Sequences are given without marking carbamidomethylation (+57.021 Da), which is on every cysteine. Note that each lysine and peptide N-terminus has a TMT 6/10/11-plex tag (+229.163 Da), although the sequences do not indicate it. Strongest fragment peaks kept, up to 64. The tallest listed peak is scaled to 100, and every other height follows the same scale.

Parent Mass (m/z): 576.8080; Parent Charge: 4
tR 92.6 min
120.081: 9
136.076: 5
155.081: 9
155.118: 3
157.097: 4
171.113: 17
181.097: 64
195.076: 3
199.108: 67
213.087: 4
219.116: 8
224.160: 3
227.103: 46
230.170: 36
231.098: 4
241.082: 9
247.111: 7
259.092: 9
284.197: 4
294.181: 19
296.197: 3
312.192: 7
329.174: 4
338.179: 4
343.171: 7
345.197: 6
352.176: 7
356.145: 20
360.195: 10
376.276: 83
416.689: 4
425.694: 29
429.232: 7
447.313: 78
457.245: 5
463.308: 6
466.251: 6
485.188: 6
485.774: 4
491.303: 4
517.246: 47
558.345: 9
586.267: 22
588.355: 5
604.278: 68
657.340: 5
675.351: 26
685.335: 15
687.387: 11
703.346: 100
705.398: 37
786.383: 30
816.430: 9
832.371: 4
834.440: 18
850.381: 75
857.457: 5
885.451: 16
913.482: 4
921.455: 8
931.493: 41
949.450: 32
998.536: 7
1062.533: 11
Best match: DGDSVM(ox)VLPTIPEEEAK - 99%
Modifications: oxidation on M6 | Calculated monoisotopic mass: 2303.1972 Da | Error: +2.5 ppm | Explained intensity: 89% | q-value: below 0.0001 | From protein: Peroxiredoxin-6 (PRDX6, P30041) | Position in protein: 183-199 | Neutral mass: 2303.203 Da
Ions assigned:
171.11  internal-PT-CO
181.10  internal-PT-H2O
199.11  internal-PT
219.12  internal-VM(ox)-CO
224.16  y2++
227.10  internal-PE
230.17  tag ion
231.10  internal-EE-CO
241.08  internal-EE-H2O
247.11  internal-VM(ox)
259.09  internal-EE
294.18  internal-LPT-H2O
312.19  internal-LPT
345.20  b1
356.15  internal-PEE
360.20  internal-M(ox)VL
376.28  y1
447.31  y2
457.25  y6-H2O++
466.25  y6++
485.19  internal-PEEE
517.25  b3
558.35  y3-H2O
586.27  b4-H2O
604.28  b4
675.35  a5
685.34  b5-H2O
687.39  y4-H2O
703.35  b5
705.40  y4
786.38  b6-CH4SO
816.43  y5-H2O
832.37  b6-H2O
834.44  y5
850.38  b6
885.45  b7-CH4SO
913.48  y6-H2O
921.46  a7
931.49  y6
949.45  b7
998.54  b8-CH4SO
1062.53  b8

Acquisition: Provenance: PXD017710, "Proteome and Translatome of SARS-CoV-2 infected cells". The sample analysed here came from Homo sapiens. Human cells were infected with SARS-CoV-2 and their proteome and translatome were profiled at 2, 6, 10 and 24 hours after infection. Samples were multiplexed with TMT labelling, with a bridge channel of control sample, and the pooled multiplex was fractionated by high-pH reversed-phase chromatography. The sample: run type: fraction series; material: cells; fraction: 2. The enzyme used for digestion was trypsin. Acquired on Q Exactive HF with HCD.